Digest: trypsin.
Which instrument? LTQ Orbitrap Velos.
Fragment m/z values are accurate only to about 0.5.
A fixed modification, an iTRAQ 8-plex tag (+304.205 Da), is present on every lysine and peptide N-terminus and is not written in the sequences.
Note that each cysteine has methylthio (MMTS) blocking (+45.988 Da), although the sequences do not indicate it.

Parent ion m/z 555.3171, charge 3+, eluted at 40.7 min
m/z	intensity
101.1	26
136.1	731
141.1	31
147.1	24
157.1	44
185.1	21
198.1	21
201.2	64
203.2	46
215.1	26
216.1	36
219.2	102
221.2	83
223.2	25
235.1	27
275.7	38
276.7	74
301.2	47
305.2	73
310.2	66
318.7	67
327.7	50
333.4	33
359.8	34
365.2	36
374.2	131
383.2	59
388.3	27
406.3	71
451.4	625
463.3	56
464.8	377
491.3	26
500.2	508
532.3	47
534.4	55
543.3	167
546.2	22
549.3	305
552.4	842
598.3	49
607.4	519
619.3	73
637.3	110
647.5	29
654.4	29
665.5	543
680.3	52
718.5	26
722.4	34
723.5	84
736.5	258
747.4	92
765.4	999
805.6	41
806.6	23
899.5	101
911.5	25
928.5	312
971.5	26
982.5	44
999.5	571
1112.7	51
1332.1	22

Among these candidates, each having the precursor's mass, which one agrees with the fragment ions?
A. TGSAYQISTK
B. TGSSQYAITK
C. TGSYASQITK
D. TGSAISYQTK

B fits best.

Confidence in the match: near certain, 99%
Assignments:
765.4 b5
552.4 y2
136.1 Imm-Y
451.4 y1
999.5 b7
665.5 y3
607.4 b9++
500.2 b7++
464.8 b6++
928.5 b6
549.3 p-H2O+++
736.5 y4
374.2 b5-H2O++
637.3 b4
899.5 y5
747.4 b5-H2O
276.7 y2++
619.3 b4-H2O
406.3 b1
383.2 b5++
463.3 b2
534.4 y2-H2O
1112.7 b8
532.3 b3-H2O
982.5 b7-NH3
333.4 y3++
647.5 y3-H2O
718.5 y4-H2O
491.3 b7-H2O++
911.5 b6-NH3